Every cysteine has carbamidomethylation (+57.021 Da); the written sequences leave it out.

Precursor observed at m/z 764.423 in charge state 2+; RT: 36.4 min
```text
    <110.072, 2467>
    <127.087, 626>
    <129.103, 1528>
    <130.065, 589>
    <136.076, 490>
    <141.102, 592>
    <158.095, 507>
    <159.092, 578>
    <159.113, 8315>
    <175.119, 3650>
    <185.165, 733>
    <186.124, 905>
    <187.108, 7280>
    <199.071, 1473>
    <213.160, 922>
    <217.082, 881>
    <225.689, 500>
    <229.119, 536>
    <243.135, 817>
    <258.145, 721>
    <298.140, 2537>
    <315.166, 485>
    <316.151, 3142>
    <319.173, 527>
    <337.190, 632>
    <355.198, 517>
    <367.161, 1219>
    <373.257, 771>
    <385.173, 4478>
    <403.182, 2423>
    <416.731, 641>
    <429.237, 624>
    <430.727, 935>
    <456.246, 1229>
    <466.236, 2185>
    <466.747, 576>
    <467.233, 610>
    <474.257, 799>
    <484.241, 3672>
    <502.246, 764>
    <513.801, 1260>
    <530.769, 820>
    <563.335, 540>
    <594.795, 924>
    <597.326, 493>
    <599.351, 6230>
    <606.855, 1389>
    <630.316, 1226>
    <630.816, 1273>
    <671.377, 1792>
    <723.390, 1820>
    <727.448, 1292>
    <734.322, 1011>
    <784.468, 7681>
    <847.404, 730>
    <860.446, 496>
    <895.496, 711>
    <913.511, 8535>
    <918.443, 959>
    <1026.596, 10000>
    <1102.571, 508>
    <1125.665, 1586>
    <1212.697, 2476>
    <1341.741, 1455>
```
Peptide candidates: {"SVESVIEGKPEVVR": "confident"}
Matched intensity: 79%; Backbone bonds with an ion: 10 of 13; Protein match: MoxR family ATPase (OGH68_09145, A0ABY6I7C0); Species: Streptomyces peucetius; Observed mass: 1526.831 Da
What each peak is:
```text
    <110.072, 2467> = unassigned
    <127.087, 626> = unassigned
    <129.103, 1528> = unassigned
    <130.065, 589> = unassigned
    <136.076, 490> = unassigned
    <141.102, 592> = unassigned
    <158.095, 507> = y1-NH3
    <159.092, 578> = unassigned
    <159.113, 8315> = a2
    <175.119, 3650> = y1
    <185.165, 733> = int. VI-CO
    <186.124, 905> = int. GK
    <187.108, 7280> = b2
    <199.071, 1473> = int. ES-H2O
    <213.160, 922> = int. VI
    <217.082, 881> = int. ES
    <225.689, 500> = unassigned
    <229.119, 536> = int. VE
    <243.135, 817> = int. IE
    <258.145, 721> = unassigned
    <298.140, 2537> = b3-H2O
    <315.166, 485> = int. EGK
    <316.151, 3142> = b3
    <319.173, 527> = unassigned
    <337.190, 632> = int. KPE-H2O
    <355.198, 517> = int. KPE
    <367.161, 1219> = unassigned
    <373.257, 771> = y3
    <385.173, 4478> = b4-H2O
    <403.182, 2423> = b4
    <416.731, 641> = unassigned
    <429.237, 624> = int. ESVI
    <430.727, 935> = unassigned
    <456.246, 1229> = b9-H2O^2
    <466.236, 2185> = unassigned
    <466.747, 576> = unassigned
    <467.233, 610> = unassigned
    <474.257, 799> = a5
    <484.241, 3672> = b5-H2O
    <502.246, 764> = b5
    <513.801, 1260> = y9^2
    <530.769, 820> = unassigned
    <563.335, 540> = y10^2
    <594.795, 924> = unassigned
    <597.326, 493> = b6-H2O
    <599.351, 6230> = y5
    <606.855, 1389> = y11^2
    <630.316, 1226> = unassigned
    <630.816, 1273> = unassigned
    <671.377, 1792> = y12^2
    <723.390, 1820> = unassigned
    <727.448, 1292> = y6
    <734.322, 1011> = unassigned
    <784.468, 7681> = y7
    <847.404, 730> = unassigned
    <860.446, 496> = unassigned
    <895.496, 711> = y8-H2O
    <913.511, 8535> = y8
    <918.443, 959> = unassigned
    <1026.596, 10000> = y9
    <1102.571, 508> = unassigned
    <1125.665, 1586> = y10
    <1212.697, 2476> = y11
    <1341.741, 1455> = y12
```

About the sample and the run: The sample derives from Streptomyces peucetius subsp. caesius. Digestion protease: trypsin. Fragmentation was carried out by HCD, with Q Exactive HF as the instrument.